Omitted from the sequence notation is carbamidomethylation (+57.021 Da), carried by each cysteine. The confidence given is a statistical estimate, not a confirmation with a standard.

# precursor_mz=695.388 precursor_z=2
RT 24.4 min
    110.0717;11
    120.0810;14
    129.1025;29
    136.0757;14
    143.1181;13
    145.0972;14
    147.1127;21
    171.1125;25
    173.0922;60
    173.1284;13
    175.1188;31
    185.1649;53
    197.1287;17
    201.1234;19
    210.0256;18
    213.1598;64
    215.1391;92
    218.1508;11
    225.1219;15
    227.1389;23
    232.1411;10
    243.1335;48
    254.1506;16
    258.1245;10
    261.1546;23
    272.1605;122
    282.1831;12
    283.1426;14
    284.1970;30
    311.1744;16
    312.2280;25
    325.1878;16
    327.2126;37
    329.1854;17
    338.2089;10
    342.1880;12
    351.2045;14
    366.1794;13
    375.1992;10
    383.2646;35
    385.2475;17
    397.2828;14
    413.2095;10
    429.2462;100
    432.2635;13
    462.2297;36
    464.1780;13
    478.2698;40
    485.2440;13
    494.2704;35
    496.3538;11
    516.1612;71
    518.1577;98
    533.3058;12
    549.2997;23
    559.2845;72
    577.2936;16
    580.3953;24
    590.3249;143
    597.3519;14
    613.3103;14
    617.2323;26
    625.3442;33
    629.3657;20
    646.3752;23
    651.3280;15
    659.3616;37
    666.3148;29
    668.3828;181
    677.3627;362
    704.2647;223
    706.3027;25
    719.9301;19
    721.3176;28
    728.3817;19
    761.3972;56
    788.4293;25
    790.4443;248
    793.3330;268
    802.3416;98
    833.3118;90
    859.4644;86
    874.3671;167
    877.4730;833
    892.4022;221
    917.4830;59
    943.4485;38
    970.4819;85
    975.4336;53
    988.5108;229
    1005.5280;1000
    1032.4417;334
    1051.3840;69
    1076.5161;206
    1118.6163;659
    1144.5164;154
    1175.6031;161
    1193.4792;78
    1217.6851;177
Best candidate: TAVIQSLSGTGSLR - 0.99
Elemental formula: C58H104N18O21 | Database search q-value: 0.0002 | Order not shown by the fragments: T1-A2, T10-L13
Peak assignments:
- 175.1188: y1
- 533.3058: y5
- 590.3249: y6
- 677.3627: y7
- 790.4443: y8
- 877.4730: y9
- 1005.5280: y10
- 1118.6163: y11
- 1217.6851: y12
- 173.0922: b2
- 272.1605: b3
- 385.2475: b4
- 859.4644: y9-H2O
- 988.5108: y10-NH3
- 494.2704: y10-H2O(2+)
- 254.1506: b3-H2O
- 145.0972: a2
- 143.1181: internal-AV-CO
- 171.1125: internal-AV
- 173.1284: internal-SL-CO
- 201.1234: internal-SL
- 284.1970: internal-AVI
Looks chimeric with: LVVALVSDESNNK [z=2] - y1 147.1127, b2 213.1598, y2 261.1546, b3 312.2280, y3 375.1992, b4 383.2646, y4 462.2297, y6 706.3027, y7 793.3330, y8 892.4022, y10 1076.5161

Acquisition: The biological source of the sample is Polytomella sp. SAG 198.80. Recorded for this sample: strain: SAG 198.80; material: cells; medium: HBP medium with butyrate (1 gC/L); time: exponential growth phase. Cleavage enzyme: trypsin. The instrument in this experiment was Q Exactive HF.